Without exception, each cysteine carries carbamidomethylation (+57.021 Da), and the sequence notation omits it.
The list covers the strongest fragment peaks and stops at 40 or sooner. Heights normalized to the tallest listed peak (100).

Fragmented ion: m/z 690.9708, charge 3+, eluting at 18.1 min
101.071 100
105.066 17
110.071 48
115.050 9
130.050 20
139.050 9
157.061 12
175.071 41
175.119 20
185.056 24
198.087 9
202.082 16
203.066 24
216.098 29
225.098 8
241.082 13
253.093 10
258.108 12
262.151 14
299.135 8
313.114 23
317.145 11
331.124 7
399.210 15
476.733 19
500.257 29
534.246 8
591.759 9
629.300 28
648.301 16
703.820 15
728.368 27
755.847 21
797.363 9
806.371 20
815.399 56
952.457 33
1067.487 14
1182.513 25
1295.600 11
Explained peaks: y1 +R at 175.119, y2 +S at 262.151, y3 +H at 399.210, y4 +T at 500.257, y5 +E at 629.300, y6 +V at 728.368, y7 +S at 815.399, y8 +H at 952.457, y8^2 at 476.733, y9 +D at 1067.487, y9^2 at 534.246, y10 +D at 1182.513, y10^2 at 591.759, y11 +L at 1295.600, y11^2 at 648.301, y13^2 +SQ at 755.847, y14^2 +T at 806.371, b2 +DS at 203.066, b3 +Q at 331.124, y12-NH3^2 at 703.820, y14-H2O^2 at 797.363, b2-H2O at 185.056, b3-H2O at 313.114, a2 at 175.071, int. SQ-H2O at 198.087, int. SQ at 216.098, int. HS at 225.098, int. DH at 253.093, int. QE at 258.108, int. TSQ-H2O at 299.135, int. TSQ at 317.145, immonium Q at 101.071, immonium H at 110.071
Peptide call: DSQETSQLDDHSVETHSR
Certainty: near certain, 99%
Also possible: none found
Modifications: none
Elemental formula: C81H127N27O37
Precursor error: +0.9 ppm
Intensity explained: 89%
Taxon: Equus caballus
Measured neutral mass: 2069.891 Da
Residues whose order the peaks leave open: D1-S2, S6-Q7

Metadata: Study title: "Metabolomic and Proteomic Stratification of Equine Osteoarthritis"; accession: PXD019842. Biological source: Equus caballus. Proteins were proteolysed with trypsin. Recorded on Q Exactive.